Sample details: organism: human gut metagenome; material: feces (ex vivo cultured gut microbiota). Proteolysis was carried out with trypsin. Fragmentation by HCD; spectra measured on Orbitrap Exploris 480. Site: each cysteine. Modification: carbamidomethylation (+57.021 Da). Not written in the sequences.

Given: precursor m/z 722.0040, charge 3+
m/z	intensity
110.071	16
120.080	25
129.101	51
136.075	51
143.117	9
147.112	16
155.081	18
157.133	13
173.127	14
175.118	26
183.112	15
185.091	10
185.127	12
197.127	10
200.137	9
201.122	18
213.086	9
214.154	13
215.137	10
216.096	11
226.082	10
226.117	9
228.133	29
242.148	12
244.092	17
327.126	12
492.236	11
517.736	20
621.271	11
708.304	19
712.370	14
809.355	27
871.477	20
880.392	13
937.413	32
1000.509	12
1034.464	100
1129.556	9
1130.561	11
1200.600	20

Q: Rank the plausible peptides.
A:
1. LNETLDTTNQPGATSEMWR, 99%

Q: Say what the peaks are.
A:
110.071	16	?
120.080	25	?
129.101	51	?
136.075	51	?
143.117	9	?
147.112	16	?
155.081	18	?
157.133	13	?
173.127	14	?
175.118	26	y_1+
183.112	15	?
185.091	10	?
185.127	12	?
197.127	10	?
200.137	9	a_2+
201.122	18	?
213.086	9	?
214.154	13	?
215.137	10	?
216.096	11	?
226.082	10	?
226.117	9	PGA internal
228.133	29	b_2+
242.148	12	?
244.092	17	?
327.126	12	?
492.236	11	y_3+
517.736	20	y_9++
621.271	11	y_4+
708.304	19	y_5+
712.370	14	?
809.355	27	y_6+
871.477	20	?
880.392	13	y_7+
937.413	32	y_8+
1000.509	12	?
1034.464	100	y_9+
1129.556	9	?
1130.561	11	?
1200.600	20	?

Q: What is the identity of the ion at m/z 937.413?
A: The ion y_8+ accounts for m/z 937.413: the last 8 residues (GATSEMWR), charge 1+.

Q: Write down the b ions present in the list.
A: b2.

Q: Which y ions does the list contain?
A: y1, y3, y4, y5, y6, y7, y8 and y9.

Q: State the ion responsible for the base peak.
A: Identity of m/z 1034.464: y_9+ - the last 9 residues (PGATSEMWR), charge 1+.